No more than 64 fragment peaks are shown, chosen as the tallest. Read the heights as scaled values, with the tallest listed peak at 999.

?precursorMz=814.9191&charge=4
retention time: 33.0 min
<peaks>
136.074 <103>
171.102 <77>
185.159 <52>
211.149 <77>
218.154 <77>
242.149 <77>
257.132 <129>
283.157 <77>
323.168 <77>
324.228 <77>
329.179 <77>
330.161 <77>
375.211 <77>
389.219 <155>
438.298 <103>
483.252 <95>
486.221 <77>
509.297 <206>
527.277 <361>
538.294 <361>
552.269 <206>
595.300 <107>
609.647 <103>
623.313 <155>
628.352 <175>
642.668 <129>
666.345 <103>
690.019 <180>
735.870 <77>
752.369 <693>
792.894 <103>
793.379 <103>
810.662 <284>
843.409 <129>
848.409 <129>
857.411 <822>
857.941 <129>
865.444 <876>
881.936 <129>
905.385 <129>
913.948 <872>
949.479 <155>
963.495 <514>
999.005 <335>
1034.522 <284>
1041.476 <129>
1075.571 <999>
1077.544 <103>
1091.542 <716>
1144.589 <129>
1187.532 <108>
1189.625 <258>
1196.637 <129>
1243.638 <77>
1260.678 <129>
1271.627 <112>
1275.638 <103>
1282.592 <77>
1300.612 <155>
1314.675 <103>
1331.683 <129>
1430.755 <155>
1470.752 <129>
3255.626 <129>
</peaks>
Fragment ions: 136.074: imm Y, 242.149: int. QI, 324.228: int. PLL, 329.179: b3, 389.219: y4, 486.221: int. LEDQ, 527.277: b5, 538.294: y10(2+), 552.269: y5, 609.647: b17(3+), 623.313: y6, 642.668: b18(3+), 666.345: y13(2+), 690.019: b20(3+), 735.870: b14(2+), 752.369: y7, 793.379: b15(2+), 810.662: precursor-NH3(4+), 848.409: y8-NH3, 857.411: b16(2+), 865.444: y8, 913.948: b17(2+), 949.479: y18-H2O(2+), 963.495: b18(2+), 999.005: b19(2+), 1034.522: b20(2+), 1075.571: y10, 1091.542: b21(2+), 1189.625: y11, 1243.638: y12-NH3, 1260.678: y12, 1314.675: y13-NH3, 1331.683: y13, 1430.755: y14, 1470.752: b14
Peptide matches: {"KAEPTPGKM(ox)QGSLEDQIVAANPLLEAYGNAK": 0.98}
Mods: oxidation on M9
Formula: C141H230N38O48S
Calculated monoisotopic mass: 3255.6445 Da
Precursor mass error: +0.8 ppm
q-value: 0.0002
Observed mass: 3255.647 Da

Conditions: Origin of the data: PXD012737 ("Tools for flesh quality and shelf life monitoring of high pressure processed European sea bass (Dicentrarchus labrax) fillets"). Sample organism: Dicentrarchus labrax. The sample: run type: pooled QC. The proteins underwent trypsin digestion. Instrument used: TripleTOF 5600.